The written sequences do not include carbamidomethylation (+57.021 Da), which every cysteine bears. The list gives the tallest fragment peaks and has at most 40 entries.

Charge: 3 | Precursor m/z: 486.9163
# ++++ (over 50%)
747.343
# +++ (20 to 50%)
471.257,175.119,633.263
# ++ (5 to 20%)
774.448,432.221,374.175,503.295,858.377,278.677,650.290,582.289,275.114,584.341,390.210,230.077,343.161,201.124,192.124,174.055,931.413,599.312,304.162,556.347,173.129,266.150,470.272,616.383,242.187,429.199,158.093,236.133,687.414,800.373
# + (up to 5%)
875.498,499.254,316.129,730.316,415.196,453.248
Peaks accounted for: y1 +R (175.119), y2 +E (304.162), y3 +Q (432.221), y4 +W(diox) (650.290), y5 +P (747.343), y5²⁺ (374.175), b2 +LK (242.187), b4 +ND (471.257), b4²⁺ (236.133), b5 +I (584.341), y1-NH3 (158.093), y3-NH3 (415.196), y4-NH3 (633.263), y5-NH3 (730.316), y6-NH3 (858.377), y6-H2O²⁺ (429.199), b4-H2O (453.248), a5 (556.347), int ND (230.077), int PW(diox) (316.129), int NDI (343.161)
Candidate: LKNDIQPW(diox)QER
Reliability: very likely, 90%
Mods: dioxidation on W8; Formula: C63H99N19O21; Calculated mass: 1457.7263 Da; Precursor error: +0.5 ppm; Observed mass: 1457.727 Da; Order not shown by the fragments: L1-K2, N3-D4

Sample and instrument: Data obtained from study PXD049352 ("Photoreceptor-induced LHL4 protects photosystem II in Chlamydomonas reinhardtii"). The sample under study is from Chlamydomonas reinhardtii. Protein cleavage by trypsin. The spectra were recorded on Orbitrap Exploris 480.